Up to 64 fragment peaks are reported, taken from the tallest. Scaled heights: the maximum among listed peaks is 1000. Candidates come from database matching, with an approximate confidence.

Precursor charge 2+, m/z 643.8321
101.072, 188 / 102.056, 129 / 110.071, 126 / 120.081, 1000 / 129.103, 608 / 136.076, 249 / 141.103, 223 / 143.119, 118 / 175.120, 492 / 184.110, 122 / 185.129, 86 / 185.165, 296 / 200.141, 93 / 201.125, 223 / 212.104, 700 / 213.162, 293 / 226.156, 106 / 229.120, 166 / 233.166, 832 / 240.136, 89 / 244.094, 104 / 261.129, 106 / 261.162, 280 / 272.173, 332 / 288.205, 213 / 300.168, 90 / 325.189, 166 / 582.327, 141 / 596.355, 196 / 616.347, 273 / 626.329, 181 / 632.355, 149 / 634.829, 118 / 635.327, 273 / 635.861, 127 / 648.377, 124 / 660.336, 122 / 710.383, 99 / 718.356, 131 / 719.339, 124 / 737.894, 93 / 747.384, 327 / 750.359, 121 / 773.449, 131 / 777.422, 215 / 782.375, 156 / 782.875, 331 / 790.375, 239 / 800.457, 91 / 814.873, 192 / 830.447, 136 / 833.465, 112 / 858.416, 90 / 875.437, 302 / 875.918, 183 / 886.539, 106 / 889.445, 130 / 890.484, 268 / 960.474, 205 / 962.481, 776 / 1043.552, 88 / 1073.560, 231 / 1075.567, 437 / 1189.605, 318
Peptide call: PNLSQMEQLAR
ID confidence: 99%
Formula: C53H91N17O18S; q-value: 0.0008; Protein: Glutamate 5-kinase (proB, A0A1M6FHX1); Stretches of unproven order: E7-A10
Matched peaks:
| m/z | ion |
|---|---|
| 101.07 | Imm-Q |
| 102.06 | Imm-E |
| 175.12 | y1 |
| 184.11 | a2 |
| 212.10 | b2 |
| 325.19 | b3 |
| 616.35 | y5 |
| 634.83 | precursor-H2O^2 |
| 635.33 | precursor-NH3^2 |
| 747.38 | y6 |
| 858.42 | y7-NH3 |
| 875.44 | y7 |
| 962.48 | y8 |
| 1075.57 | y9 |
| 1189.61 | y10 |

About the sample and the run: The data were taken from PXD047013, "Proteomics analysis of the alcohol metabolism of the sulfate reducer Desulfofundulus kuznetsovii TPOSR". This one is from Desulfofundulus sp. TPOSR. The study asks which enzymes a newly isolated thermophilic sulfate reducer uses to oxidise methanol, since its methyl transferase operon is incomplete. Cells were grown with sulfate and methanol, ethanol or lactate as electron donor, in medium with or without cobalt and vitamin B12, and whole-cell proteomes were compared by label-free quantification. The sample: strain: TPOSR (DSM 110707); genome: GCF_011393055.1; material: cells; treatment: lactate (20 mM) as electron donor; time: mid-exponential phase. Protease: trypsin. The peptide ions were fragmented by HCD; the mass spectrometer was Orbitrap Exploris 480.